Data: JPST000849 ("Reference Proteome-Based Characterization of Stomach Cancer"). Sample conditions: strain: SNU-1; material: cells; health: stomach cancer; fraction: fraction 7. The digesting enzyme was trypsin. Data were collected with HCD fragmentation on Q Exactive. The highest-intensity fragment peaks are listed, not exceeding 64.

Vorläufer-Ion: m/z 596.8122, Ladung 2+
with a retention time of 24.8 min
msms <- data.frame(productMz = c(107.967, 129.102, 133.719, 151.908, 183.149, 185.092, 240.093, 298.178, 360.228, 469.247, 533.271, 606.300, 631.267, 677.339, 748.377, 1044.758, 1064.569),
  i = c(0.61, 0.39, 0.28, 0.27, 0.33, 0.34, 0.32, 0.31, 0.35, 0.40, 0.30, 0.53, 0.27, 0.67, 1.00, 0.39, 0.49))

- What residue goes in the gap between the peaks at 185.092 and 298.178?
  With a residue mass of 113.084, leucine or isoleucine (L/I) matches the gap of 113.086.

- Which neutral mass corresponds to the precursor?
  1191.610 Da, the result of (m/z minus 1.00728) times 2.

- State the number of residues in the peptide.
  Peptide length = 12 residues.

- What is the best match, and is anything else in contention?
  SPLFAAHGGSSR[+6.0201] (99%)

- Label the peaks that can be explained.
  185.09: b2; 298.18: b3; 469.25: y5; 606.30: y6; 677.34: y7; 748.38: y8

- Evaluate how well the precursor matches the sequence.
  The m/z calculates to 596.8119, so the error is +0.5 ppm.

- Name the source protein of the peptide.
  Glutamine-dependent NAD(+) synthetase (NADSYN1, Q6IA69), residues 465 to 476.

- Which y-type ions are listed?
  y5, y6, y7 and y8.